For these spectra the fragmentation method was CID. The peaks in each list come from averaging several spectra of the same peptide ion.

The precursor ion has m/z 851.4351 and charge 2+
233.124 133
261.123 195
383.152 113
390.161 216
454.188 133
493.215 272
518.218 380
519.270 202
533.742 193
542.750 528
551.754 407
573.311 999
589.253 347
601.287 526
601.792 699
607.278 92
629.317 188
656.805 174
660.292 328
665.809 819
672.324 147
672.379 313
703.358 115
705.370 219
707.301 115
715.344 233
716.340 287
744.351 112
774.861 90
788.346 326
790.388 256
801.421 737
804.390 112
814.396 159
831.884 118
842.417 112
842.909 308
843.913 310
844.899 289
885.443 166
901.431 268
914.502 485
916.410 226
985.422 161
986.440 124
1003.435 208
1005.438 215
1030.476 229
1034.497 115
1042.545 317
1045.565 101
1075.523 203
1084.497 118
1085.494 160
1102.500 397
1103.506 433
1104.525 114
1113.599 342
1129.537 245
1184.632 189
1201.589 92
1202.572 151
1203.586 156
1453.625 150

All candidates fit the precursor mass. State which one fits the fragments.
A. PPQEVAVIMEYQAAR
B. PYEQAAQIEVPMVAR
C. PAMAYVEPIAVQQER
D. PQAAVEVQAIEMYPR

Which one? B, PYEQAAQIEVPMVAR.

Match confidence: very high, 99%
Marked peaks:
y5	573.311
y7	801.421
y8	914.502
b4	518.218
b5	589.253
y10	1113.599
b6	660.292
b7	788.346
y9	1042.545
y6	672.379
prec-NH3^2+	842.909
b8	901.431
b10	1129.537
b9	1030.476
b3	390.161
b2	261.123
y11	1184.632
a2	233.124
prec-H2O^2+	842.417